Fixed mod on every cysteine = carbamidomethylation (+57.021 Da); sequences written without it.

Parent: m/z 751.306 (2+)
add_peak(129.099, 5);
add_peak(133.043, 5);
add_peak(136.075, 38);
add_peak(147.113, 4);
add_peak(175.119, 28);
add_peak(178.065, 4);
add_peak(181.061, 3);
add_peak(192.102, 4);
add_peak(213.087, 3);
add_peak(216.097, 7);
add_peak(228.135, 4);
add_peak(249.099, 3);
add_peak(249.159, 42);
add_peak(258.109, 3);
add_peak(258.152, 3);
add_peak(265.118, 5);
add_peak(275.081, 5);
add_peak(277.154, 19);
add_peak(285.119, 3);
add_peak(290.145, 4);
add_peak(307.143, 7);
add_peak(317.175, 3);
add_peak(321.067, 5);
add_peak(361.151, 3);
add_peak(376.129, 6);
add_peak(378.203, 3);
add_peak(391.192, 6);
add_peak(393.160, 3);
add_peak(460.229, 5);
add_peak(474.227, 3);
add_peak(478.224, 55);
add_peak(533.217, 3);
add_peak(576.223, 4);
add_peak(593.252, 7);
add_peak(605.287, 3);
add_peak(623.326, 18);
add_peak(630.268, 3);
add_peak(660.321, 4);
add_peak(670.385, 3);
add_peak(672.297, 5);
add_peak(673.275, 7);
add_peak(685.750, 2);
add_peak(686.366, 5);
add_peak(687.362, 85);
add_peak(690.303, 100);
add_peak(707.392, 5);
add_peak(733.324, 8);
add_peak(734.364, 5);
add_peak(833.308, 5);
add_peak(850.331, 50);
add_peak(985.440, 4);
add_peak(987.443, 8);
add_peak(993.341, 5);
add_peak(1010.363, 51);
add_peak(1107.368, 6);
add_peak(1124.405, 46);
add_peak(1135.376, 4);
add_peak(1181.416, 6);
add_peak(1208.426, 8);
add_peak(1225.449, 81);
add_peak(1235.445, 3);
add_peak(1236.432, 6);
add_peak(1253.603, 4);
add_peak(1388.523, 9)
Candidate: IYTNCCPDSTDR
P(correct): 0.99
Modifications: only the fixed ones | Theoretical neutral mass: 1500.5973 Da | Intensity explained: 72% | Backbone bonds with an ion: 11 of 11 | Precursor neutral mass: 1500.597 Da | Stretches of unproven order: none
Peak identities:
175.119	y1 +R
290.145	y2 +D
391.192	y3 +T
478.224	y4 +S
593.252	y5 +D
690.303	y6 +P
850.331	y7 +C
1010.363	y8 +C
1124.405	y9 +N
1225.449	y10 +T
1388.523	y11 +Y
277.154	b2 +IY
378.203	b3 +T
576.223	y5-NH3
672.297	y6-H2O
673.275	y6-NH3
833.308	y7-NH3
993.341	y8-NH3
1107.368	y9-NH3
1208.426	y10-NH3
685.750	y11-H2O++
249.159	a2
213.087	internal PD
216.097	internal TN
265.118	internal YT
275.081	internal NC
321.067	internal CC
376.129	internal TNC
133.043	imm C(cam)
136.075	imm Y

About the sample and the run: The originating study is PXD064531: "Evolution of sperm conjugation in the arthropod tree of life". Experimental condition: organism: Cuerna striata; material: spermatostyles (pooled from several males); extract: SDS-PAGE gel slice, in-gel tryptic digest; fraction: gel slice 2. Protease: trypsin. Mass spectrometer used: Orbitrap Fusion Lumos.